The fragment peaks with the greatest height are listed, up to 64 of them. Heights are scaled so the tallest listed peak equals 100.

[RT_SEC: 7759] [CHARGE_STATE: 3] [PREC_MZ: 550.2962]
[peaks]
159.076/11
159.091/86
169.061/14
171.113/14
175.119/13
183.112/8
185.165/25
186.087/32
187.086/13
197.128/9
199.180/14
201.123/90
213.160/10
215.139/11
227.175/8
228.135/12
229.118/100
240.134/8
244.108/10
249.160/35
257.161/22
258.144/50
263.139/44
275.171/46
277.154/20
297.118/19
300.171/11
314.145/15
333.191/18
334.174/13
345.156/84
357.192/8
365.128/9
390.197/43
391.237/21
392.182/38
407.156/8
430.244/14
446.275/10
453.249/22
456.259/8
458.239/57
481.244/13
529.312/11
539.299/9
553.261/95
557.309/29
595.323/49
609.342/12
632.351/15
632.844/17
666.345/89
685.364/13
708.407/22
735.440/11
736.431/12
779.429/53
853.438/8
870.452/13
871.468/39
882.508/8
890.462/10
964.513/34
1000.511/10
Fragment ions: 275.171 is y2+ +QK; 390.197 is y3+ +D; 553.261 is y4+ +Y; 666.345 is y5+ +L; 779.429 is y6+ +L; 964.513 is y8+ +GQ; 159.076 is b2+ +TG; 345.156 is b3+ +W; 458.239 is b4+ +L; 557.309 is b5+ +V; 685.364 is b6+ +Q; 870.452 is b8+ +GQ; 257.161 is y2-H2O+; 258.144 is y2-NH3+; 890.462 is y7-NH3+; 539.299 is b5-H2O+; 430.244 is a4+; 529.312 is a5+; 185.165 is LV-CO internal; 186.087 is QG internal; 199.180 is LL-CO internal; 213.160 is LV internal; 227.175 is LL internal; 228.135 is VQ internal; 244.108 is GW internal; 249.160 is LY-CO internal; 277.154 is LY internal; 300.171 is WL internal; 314.145 is QGQ internal; 357.192 is GWL internal; 392.182 is LYD internal; 407.156 is YDQ internal; 456.259 is GWLV internal; 159.091 is imm W
Call: TGWLVQGQLLYDQK, 0.99
Share of listed intensity explained: 61% | Bonds covered: 10 of 13 | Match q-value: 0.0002 | Protein: Porin (aq_1862, O67714) | Neutral mass: 1647.867 Da | Order taken from the database: T1-G2, G7-Q8, Q13-K14

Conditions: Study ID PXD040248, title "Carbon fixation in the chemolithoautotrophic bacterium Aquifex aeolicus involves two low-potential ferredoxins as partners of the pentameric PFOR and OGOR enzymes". The analysed material came from Aquifex aeolicus. Digest: trypsin. Tandem mass spectra were obtained on Q Exactive by means of HCD fragmentation.